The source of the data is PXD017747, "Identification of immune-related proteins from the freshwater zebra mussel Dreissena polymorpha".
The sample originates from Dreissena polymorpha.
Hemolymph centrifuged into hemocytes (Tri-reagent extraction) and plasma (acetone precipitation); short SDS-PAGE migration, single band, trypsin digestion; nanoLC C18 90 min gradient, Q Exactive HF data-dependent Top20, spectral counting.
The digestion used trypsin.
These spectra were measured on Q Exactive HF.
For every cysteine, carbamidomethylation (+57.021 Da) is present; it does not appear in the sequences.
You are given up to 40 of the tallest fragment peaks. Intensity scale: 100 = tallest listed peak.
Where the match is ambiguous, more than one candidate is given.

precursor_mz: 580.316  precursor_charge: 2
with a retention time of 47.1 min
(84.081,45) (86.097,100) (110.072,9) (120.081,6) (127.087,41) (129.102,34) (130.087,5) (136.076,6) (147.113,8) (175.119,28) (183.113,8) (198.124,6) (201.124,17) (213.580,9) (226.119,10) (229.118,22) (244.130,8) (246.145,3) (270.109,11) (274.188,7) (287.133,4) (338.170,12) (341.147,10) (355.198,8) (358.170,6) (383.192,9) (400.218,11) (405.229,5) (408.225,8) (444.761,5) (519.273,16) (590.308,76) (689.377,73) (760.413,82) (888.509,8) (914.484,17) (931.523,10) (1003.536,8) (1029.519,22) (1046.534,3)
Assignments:
y1 +R: 175.12
y2 +V: 274.19
y3 +M: 405.23
y4 +N: 519.27
y5 +A: 590.31
y6 +V: 689.38
y7 +A: 760.41
y8 +K(+43.01): 931.52
y9 +D: 1046.53
b2 +ID: 229.12
b3 +K(+43.01): 400.22
y8-NH3: 914.48
y9-NH3: 1029.52
b3-NH3: 383.19
a2: 201.12
internal DK(+43.01): 287.13
internal DK(+43.01)A: 358.17
L/I immonium: 86.10
Possible sequences:
1. IDK(+43.01)AVANMVR (more likely than not)
2. (+43.01)-IDKAVANMVR (less likely)
The site of the modification is ambiguous.
Protein: MIB/HERC2 domain-containing protein (DPMN_077952, A0A9D3YQA5) | Protein positions: 237-246 | Measured neutral mass: 1158.617 Da